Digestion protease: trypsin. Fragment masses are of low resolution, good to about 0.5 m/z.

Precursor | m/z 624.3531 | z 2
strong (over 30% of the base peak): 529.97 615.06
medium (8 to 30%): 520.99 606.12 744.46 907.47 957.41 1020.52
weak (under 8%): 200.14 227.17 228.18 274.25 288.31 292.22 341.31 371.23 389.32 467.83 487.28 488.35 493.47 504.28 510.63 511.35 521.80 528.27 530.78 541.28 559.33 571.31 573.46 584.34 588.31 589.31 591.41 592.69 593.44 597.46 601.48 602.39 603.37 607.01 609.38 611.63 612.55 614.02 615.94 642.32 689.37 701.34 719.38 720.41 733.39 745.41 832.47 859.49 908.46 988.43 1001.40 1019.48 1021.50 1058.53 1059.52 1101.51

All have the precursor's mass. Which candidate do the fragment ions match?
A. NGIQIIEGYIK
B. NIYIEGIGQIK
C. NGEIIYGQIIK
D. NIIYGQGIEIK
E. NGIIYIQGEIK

D fits best.

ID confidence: 99%
Peak annotations:
615.06 p-H2O++
1020.52 y9+
907.47 y8+
744.46 y7+
341.31 b3+
1021.50 y9+ 13C
200.14 a2+
228.18 b2+
908.46 y8+ 13C
504.28 b4+
745.41 y7+ 13C